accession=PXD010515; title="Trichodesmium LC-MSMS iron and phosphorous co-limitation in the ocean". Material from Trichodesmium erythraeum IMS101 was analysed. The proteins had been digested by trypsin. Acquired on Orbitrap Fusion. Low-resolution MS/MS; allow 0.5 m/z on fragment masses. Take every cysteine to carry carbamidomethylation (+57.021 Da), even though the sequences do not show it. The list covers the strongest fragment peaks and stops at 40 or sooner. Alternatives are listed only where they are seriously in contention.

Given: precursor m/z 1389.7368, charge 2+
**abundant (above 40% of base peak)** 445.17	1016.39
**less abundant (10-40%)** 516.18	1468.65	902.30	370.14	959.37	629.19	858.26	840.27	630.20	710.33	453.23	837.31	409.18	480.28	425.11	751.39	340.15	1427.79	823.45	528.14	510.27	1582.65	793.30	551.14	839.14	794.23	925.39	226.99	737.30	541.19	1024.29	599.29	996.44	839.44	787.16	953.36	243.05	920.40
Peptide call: NQSGATLNAIAGVLPELIGGSADLAPSNK
Est. probability: 0.90
Modifications: none; Error: +1.1 ppm; Backbone bonds with an ion: 8 of 28; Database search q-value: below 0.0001; From protein: Transketolase (Tery_0450, Q119B5); Protein positions: 363-391; Neutral mass: 2777.459 Da
Interpreted peaks: 445.17 = y4; 516.18 = y5 +A; 629.19 = y6 +L; 902.30 = y9 +SAD; 959.37 = y10 +G; 1016.39 = y11 +G; 1468.65 = y15; 243.05 = b2 +NQ; 370.14 = b4-NH3; 541.19 = b6-H2O; 839.44 = b9-H2O; 840.27 = b9-NH3; 953.36 = b10-NH3; 1024.29 = b11-NH3